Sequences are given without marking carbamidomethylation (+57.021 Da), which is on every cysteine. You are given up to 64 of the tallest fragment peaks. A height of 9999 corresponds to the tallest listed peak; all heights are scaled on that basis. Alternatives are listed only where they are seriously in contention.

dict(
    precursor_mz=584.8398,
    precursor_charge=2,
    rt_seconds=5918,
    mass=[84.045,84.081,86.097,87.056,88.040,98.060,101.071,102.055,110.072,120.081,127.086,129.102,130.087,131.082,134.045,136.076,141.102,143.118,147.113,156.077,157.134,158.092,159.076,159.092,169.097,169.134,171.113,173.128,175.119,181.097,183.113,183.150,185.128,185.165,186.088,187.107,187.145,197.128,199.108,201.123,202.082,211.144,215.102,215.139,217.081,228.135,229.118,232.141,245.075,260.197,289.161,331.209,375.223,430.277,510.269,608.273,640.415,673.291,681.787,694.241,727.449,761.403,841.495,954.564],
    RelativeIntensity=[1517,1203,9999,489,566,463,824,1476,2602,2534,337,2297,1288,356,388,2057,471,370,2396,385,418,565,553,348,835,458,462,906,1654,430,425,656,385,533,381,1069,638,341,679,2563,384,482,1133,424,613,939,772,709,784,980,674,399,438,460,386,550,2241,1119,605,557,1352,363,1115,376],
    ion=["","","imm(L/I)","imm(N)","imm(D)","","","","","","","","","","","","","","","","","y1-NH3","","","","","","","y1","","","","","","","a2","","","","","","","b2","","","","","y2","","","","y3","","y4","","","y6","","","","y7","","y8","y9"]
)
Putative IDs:
1) VDLNSPIVVGR | secure, 99%
Formula: C51H89N15O16 | Monoisotopic mass: 1167.6612 Da | Precursor mass error: +3.3 ppm | Cleavages seen: 8 of 10 | From protein: Bestrophin homolog (best-8, O62095) | Residues: 377-387 | Taxon: Caenorhabditis elegans | Precursor neutral mass: 1167.665 Da

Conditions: Species listed for the study: Caenorhabditis elegans and Homo sapiens. For digestion, trypsin was used. Peptides were fragmented with HCD and the spectra were recorded on Q Exactive HF.